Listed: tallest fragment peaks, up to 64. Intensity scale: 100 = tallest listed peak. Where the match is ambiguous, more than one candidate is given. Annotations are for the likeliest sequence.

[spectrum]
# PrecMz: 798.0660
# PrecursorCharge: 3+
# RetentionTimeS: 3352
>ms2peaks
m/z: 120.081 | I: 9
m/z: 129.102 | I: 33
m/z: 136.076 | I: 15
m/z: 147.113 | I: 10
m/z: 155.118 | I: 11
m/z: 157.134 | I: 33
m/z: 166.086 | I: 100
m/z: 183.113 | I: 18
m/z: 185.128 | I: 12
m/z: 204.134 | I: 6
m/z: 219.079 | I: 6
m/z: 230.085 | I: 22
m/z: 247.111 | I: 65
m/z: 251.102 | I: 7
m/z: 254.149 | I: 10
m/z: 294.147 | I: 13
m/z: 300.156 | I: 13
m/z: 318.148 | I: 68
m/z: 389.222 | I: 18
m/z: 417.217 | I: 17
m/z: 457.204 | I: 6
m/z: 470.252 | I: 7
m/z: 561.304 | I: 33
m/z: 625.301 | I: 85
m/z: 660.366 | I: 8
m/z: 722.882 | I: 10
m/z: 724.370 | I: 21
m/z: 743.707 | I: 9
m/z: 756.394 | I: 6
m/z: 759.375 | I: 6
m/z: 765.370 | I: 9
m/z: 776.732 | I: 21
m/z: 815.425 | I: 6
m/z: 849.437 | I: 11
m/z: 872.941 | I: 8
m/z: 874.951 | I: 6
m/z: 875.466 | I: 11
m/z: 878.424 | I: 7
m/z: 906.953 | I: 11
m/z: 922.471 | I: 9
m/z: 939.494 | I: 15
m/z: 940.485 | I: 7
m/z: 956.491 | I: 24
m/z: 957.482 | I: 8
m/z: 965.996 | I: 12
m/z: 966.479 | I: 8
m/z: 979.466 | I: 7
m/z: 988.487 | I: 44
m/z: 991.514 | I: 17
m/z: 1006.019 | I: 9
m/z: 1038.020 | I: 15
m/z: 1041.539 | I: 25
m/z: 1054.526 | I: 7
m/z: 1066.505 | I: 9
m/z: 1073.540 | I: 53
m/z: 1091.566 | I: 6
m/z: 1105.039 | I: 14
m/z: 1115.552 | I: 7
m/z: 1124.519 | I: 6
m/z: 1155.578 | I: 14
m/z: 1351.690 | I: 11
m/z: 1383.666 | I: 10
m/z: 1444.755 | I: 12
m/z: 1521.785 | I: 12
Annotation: 129.102 y(1)-H2O; 136.076 imm(Y); 147.113 y(1); 183.113 b(2)-CH4SO; 219.079 int. M[Oxidation]A; 247.111 b(2); 254.149 b(3)-CH4SO; 294.147 y(2); 318.148 b(3); 389.222 a(4); 417.217 b(4); 470.252 y(8)^2; 561.304 y(5)-CH4SO; 625.301 y(5); 660.366 y(6)-CH4SO; 724.370 y(6); 756.394 y(13)^2; 776.732 precursor-CH4SO^3; 849.437 y(15)^2; 874.951 y(16)-CH4SO^2; 906.953 y(16)^2; 922.471 y(8)-NH3; 939.494 y(8); 956.491 y(17)-CH4SO^2; 988.487 y(17)^2; 1006.019 y(18)-CH4SO^2; 1038.020 y(18)^2; 1041.539 y(19)-CH4SO^2; 1054.526 y(9); 1073.540 y(19)^2; 1091.566 y(10)-CH4SO; 1124.519 b(10); 1155.578 y(10); 1383.666 y(12)
ID: VM[Oxidation]AVYDSVKDITDSKVPAYM[Oxidation]K
ID confidence: near certain
Other possibilities: nothing close
Mods: oxidation on M2 and oxidation on M20
Elemental formula: C105H170N24O35S2
Precursor error: +2.5 ppm
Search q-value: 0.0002

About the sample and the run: Peptides were generated by digestion with trypsin. The experiment used HCD for fragmentation.